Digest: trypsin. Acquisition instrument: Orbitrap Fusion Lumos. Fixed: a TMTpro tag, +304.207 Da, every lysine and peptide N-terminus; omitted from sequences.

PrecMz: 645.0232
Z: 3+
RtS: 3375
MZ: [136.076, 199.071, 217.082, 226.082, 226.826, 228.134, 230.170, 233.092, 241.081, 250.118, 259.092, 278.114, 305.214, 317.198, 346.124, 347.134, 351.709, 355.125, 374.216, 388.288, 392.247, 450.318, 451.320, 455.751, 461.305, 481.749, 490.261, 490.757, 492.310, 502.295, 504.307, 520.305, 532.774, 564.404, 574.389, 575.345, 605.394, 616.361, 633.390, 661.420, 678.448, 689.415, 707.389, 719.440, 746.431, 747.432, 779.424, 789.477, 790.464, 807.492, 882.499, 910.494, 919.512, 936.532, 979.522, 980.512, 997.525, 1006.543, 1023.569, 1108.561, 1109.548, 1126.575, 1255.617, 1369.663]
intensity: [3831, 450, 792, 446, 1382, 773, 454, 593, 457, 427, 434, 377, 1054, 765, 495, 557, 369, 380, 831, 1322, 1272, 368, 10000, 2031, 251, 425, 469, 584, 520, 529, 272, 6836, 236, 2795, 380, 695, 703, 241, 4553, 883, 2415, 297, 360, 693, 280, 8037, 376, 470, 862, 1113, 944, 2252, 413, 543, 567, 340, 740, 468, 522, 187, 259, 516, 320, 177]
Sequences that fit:
- SQLNYSEENLK 99%
Modified residues: only the fixed ones
Molecular formula: C72[13C]14H139N17[15N]4O28
Calculated mass: 1932.0450 Da
Bonds covered: 10 of 10
Observed mass: 1932.048 Da
Residues whose order the peaks leave open: none
Fragment matches: 136.08 [Y immonium]; 199.07 [SE-H2O internal]; 217.08 [SE internal]; 228.13 [LN internal]; 241.08 [EE-H2O internal]; 250.12 [NY-CO internal]; 259.09 [EE internal]; 278.11 [NY internal]; 305.21 [intact tag]; 346.12 [SEE internal]; 392.25 [b1]; 451.32 [y1]; 492.31 [a2]; 502.30 [b2-H2O]; 520.31 [b2]; 564.40 [y2]; 605.39 [a3]; 616.36 [b3-NH3]; 633.39 [b3]; 661.42 [y3-NH3]; 678.45 [y3]; 707.39 [y9++]; 719.44 [a4]; 747.43 [b4]; 789.48 [y4-H2O]; 790.46 [y4-NH3]; 807.49 [y4]; 882.50 [a5]; 910.49 [b5]; 919.51 [y5-NH3]; 936.53 [y5]; 979.52 [b6-H2O]; 980.51 [b6-NH3]; 997.53 [b6]; 1006.54 [y6-NH3]; 1023.57 [y6]; 1108.56 [b7-H2O]; 1109.55 [b7-NH3]; 1126.58 [b7]; 1255.62 [b8]; 1369.66 [b9]